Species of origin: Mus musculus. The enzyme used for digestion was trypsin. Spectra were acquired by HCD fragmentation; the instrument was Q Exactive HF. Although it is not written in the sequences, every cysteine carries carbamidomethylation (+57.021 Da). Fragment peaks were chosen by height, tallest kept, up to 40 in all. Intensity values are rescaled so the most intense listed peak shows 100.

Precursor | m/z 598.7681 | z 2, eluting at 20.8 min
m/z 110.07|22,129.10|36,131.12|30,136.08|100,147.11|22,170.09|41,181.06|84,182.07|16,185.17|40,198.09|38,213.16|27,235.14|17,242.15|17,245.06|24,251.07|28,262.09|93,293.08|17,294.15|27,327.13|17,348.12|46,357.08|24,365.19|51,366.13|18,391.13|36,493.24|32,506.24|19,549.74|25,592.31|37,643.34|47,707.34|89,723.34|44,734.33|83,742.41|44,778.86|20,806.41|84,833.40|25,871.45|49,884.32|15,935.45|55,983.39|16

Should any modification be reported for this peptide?
Modified: yes (oxidation on M2 and oxidation on M9).

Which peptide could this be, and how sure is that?
#1 NM(+15.99)EVDVQAM(+15.99)K, probability 0.99

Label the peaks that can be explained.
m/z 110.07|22 [?],129.10|36 [y1-H2O],131.12|30 [?],136.08|100 [?],147.11|22 [y1],170.09|41 [?],181.06|84 [?],182.07|16 [?],185.17|40 [?],198.09|38 [b2-CH4SO],213.16|27 [?],235.14|17 [?],242.15|17 [?],245.06|24 [b2-NH3],251.07|28 [?],262.09|93 [b2],293.08|17 [?],294.15|27 [y2],327.13|17 [b3-CH4SO],348.12|46 [?],357.08|24 [?],365.19|51 [y3],366.13|18 [?],391.13|36 [b3],493.24|32 [y4],506.24|19 [?],549.74|25 [?],592.31|37 [y5],643.34|47 [y6-CH4SO],707.34|89 [y6],723.34|44 [?],734.33|83 [?],742.41|44 [y7-CH4SO],778.86|20 [?],806.41|84 [y7],833.40|25 [?],871.45|49 [y8-CH4SO],884.32|15 [?],935.45|55 [y8],983.39|16 [?]

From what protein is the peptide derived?
Sphingosine-1-phosphate lyase 1 (Sgpl1, Q8R0X7), residues 264 to 273.

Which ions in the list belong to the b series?
b2 and b3.

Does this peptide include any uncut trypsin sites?
No site was missed.

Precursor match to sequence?
Taking 598.7679 as the calculated m/z, the error equals +0.3 ppm.